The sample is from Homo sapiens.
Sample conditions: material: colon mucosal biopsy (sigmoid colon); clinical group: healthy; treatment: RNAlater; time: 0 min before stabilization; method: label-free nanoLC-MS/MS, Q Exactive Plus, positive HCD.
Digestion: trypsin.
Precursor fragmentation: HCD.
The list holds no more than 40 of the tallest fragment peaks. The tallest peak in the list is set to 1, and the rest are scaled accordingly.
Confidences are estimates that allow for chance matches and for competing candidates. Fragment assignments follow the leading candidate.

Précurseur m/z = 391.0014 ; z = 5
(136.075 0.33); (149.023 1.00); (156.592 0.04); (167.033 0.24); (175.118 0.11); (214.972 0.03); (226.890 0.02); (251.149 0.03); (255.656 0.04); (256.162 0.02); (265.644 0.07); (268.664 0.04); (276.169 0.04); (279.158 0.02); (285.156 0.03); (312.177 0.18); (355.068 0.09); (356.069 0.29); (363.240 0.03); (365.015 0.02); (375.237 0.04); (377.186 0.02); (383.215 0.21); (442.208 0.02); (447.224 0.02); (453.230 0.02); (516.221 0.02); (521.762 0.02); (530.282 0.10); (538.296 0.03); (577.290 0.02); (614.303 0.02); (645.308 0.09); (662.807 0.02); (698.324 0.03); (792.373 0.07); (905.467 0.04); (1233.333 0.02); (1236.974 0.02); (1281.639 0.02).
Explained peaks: Imm-Y = 136.075 | y2++ = 156.592 | y1+ = 175.118 | int. HL = 251.149 | y4++ = 265.644 | b2+ = 276.169 | y2+ = 312.177 | b3+ = 375.237 | y3+ = 383.215 | y7++ = 453.230 | y8++ = 521.762 | y4+ = 530.282 | b4+ = 538.296 | y10++ = 614.303 | y5+ = 645.308 | y11-NH3++ = 662.807 | y12-NH3++ = 698.324 | y6+ = 792.373 | y7+ = 905.467
Top candidate: FKVYANGQHLFDFAHR as its M+1 isotope
Confidence: fairly confident
Molecular formula: C92H128N26O22; Calculated mass: 1948.9696 Da; Bond coverage: 12 of 15